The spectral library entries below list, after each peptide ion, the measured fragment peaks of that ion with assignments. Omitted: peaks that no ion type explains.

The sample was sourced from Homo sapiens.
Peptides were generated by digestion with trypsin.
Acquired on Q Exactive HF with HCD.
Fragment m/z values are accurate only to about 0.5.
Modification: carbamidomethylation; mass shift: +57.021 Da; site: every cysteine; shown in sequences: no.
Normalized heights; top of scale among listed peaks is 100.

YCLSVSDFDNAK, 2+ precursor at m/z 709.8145
1095.57:60 y10
982.45:76 y9
964.45:13 y9-H2O
895.46:33 y8
797.24:12 y7 isotope
796.36:58 y7
594.33:47 y5
577.25:10 y5-NH3
506.27:18 b4-H2O
447.22:36 y4
437.21:11 b3
430.17:18 y4-NH3
346.16:26 y6-H2O++
332.17:51 y3
324.10:100 b2
315.22:19 y3-NH3
307.10:27 b2-NH3
296.16:38 a2
218.11:18 y2
201.14:28 y2-NH3
147.05:20 y1
129.16:22 y1-H2O
Chance of being right: 99%